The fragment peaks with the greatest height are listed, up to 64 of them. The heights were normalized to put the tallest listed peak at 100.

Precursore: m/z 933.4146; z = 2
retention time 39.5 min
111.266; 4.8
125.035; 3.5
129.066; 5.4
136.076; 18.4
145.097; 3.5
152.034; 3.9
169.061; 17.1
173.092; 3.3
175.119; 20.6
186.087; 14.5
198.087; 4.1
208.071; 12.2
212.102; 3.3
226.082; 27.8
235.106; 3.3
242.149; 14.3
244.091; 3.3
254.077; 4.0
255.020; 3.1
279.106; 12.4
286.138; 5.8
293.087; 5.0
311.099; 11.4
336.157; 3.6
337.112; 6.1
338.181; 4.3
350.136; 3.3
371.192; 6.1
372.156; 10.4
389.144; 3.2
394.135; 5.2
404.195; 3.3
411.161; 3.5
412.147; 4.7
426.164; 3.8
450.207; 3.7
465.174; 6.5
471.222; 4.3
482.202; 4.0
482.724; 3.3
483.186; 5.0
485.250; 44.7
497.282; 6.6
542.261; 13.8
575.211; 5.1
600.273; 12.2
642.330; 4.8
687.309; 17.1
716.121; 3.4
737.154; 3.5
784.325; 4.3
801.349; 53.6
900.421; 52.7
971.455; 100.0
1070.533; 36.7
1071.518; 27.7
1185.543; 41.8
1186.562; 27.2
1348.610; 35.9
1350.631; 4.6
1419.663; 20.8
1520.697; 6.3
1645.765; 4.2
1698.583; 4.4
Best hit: QGC[+57.0215]TAYDVAVNSDFYR
Estimated probability: 90%
Mass error: +5.2 ppm | Matched intensity: 64% | Bond coverage: 14 of 15 | Protein match: PIH1 domain-containing protein 1 (PIH1D1, Q9NWS0) | Taxon: Homo sapiens | Measured neutral mass: 1864.815 Da
Peaks accounted for: 175.119 y1, 338.181 y2, 485.250 y3, 600.273 y4, 687.309 y5, 801.349 y6, 900.421 y7, 971.455 y8, 1070.533 y9, 1185.543 y10, 1348.610 y11, 1419.663 y12, 1520.697 y13, 186.087 b2, 784.325 y6-17, 169.061 b2-17, 145.097 int(TA-28), 173.092 int(TA), 235.106 int(AY), 286.138 int(DVA), 336.157 int(TAY), 350.136 int(AYD), 426.164 int(DFY), 136.076 Imm-Y

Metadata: Sample organism: Homo sapiens. Dissociation method: HCD.